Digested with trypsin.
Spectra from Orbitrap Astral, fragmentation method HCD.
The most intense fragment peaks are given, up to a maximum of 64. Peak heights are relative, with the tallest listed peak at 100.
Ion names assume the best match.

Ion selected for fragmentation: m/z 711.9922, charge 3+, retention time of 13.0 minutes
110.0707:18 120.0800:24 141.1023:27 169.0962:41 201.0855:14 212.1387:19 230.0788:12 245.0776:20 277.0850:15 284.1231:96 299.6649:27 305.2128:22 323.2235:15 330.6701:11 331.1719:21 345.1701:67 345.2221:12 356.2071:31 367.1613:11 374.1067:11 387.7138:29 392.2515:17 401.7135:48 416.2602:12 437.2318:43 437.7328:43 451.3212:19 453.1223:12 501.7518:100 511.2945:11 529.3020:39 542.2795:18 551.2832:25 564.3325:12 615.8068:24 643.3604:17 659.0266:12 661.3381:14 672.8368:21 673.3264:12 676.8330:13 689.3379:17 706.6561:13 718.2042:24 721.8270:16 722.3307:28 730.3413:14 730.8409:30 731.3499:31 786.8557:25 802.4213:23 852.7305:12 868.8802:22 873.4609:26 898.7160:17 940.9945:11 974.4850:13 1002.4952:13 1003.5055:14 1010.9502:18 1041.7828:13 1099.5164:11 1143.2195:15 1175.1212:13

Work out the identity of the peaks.
392.2515 = b1, 529.3020 = b2, 689.3379 = b3, 345.1701 = b3++, 802.4213 = b4, 401.7135 = b4++, 873.4609 = b5, 437.2318 = b5++, 1002.4952 = b6, 501.7518 = b6++, 551.2832 = b7++, 615.8068 = b8++, 672.8368 = b9++, 730.3413 = b10++, 511.2945 = b2-H2O, 542.2795 = b7-H2O++, 721.8270 = b10-NH3++, 661.3381 = a3, 284.1231 = internal PAD, 110.0707 = H immonium, 305.2128 = whole tag, 437.7328 = b5++ iso1, 1003.5055 = b6 iso1

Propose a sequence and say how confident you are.
[TMTpro]-SHC[Carbamidomethyl]IAEVENDEMPADL
P(correct): 99%